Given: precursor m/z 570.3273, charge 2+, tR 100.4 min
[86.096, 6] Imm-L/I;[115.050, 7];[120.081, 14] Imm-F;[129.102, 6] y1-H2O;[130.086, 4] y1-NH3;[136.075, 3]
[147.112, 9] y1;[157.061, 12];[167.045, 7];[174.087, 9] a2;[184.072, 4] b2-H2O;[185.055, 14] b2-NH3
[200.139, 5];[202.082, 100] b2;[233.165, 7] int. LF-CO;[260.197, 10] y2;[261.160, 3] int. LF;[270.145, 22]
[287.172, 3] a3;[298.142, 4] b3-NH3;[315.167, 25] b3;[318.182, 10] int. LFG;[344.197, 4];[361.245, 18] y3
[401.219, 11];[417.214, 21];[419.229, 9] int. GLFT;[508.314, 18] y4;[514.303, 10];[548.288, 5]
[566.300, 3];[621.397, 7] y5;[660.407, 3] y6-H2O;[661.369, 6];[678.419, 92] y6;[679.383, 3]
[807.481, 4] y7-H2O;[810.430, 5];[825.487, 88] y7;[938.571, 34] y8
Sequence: SNLFGLFTLK, probability 0.99
Modifications: none
Theoretical neutral mass: 1138.6386 Da
Error: +1.2 ppm
Matched intensity: 80%
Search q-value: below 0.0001
Protein: Uncharacterized protein (KIW84_024188, A0A9D5B7F3)
Organism: Pisum sativum
Observed mass: 1138.640 Da
Order not fixed by the main ion series: S1-N2

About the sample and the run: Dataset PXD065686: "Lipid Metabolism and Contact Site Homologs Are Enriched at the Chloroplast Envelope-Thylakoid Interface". Species of origin: Lathyrus oleraceus. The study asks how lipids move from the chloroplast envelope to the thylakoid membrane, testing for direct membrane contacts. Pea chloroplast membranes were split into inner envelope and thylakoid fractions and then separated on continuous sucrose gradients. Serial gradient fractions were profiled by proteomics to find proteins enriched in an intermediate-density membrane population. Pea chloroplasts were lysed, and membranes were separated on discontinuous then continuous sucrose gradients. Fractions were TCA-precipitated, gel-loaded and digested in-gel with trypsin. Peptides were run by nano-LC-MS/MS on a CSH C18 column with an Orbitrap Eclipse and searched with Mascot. Sample conditions: material: chloroplast membrane fraction; extract: sucrose gradient membrane fraction, in-gel tryptic digest. Proteins were proteolysed with trypsin. Instrument | Orbitrap Eclipse.